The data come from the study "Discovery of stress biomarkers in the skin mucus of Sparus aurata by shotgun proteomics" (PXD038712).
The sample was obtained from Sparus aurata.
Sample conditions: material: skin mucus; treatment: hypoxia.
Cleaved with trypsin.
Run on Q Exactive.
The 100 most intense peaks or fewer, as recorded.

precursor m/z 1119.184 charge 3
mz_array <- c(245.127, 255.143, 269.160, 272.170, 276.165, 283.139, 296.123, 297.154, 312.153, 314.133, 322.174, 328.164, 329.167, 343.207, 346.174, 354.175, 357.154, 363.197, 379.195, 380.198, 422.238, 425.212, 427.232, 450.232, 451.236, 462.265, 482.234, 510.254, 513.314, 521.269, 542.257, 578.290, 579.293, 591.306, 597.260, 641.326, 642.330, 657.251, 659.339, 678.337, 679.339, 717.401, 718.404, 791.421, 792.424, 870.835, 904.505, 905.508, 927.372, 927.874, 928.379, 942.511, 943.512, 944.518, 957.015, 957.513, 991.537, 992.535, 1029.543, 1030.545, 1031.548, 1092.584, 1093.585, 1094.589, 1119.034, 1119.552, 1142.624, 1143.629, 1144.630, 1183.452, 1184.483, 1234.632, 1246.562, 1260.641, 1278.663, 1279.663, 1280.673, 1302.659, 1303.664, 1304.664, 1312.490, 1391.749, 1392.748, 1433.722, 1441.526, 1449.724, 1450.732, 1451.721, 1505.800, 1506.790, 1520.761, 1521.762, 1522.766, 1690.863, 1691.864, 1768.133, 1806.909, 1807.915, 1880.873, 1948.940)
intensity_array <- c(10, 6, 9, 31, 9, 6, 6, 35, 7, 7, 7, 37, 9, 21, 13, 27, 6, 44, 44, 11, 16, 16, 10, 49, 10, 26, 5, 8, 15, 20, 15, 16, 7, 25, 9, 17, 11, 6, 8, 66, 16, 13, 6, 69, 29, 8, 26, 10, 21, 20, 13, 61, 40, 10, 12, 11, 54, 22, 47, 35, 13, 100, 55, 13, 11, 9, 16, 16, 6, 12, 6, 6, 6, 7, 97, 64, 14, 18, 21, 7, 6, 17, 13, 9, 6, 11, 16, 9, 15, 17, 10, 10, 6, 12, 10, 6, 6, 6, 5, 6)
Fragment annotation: y2 = 276.17, y3 = 363.20, y4 = 462.27, y5 = 591.31, y6 = 678.34, y7 = 791.42, y8 = 904.51, y9 = 991.54, y10 = 1092.58, y11 = 1278.66, y12 = 1391.75, y13 = 1505.80, y15 = 1690.86, y17 = 1948.94, b3 = 322.17, b4 = 379.20, b5 = 450.23, b6 = 521.27, b7 = 578.29, y3-17 = 346.17, y11-18 = 1260.64, a5 = 422.24, int. PGAA = 297.15, int. PGAAG = 354.18, int. PGAAGA = 425.21, b4 13C = 380.20, b5 13C = 451.24, b7 13C = 579.29, y6 13C = 679.34, y7 13C = 792.42, y8 13C = 905.51, y9 13C = 992.54, y10 13C = 1093.59, y10 13C2 = 1094.59, y11 13C = 1279.66, y11 13C2 = 1280.67, y12 13C = 1392.75, y15 13C = 1691.86
Suggested sequence: [-17.0265]-QLPGAAGAGDNNNEDEEGQNLWTSILSEVSTR - high
Molecular formula: C139H215N41O56
Calculated mass: 3354.5236 Da
Matched intensity: 57%
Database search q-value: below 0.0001
Source protein: Dynein light intermediate chain (DYNC1LI2, A0A671TMC1)
Protein positions: 8-39
Species: Sparus aurata
Residues the ladder does not order: Q1-P3, A8-D15, G18-Q19, T31-R32
Probable co-eluting peptide: DVPFTVPDTITTWETEAFC[+57.0215]LSPQGFGLAPR/3 at m/z 1118.21, with y2 = 272.17, b3 = 312.15, y3 = 343.21, y5 = 513.31, b6 = 659.34, y7 = 717.40, y9 = 942.51, y10 = 1029.54, y11 = 1142.62, y12 = 1302.66, y13 = 1449.72, y14 = 1520.76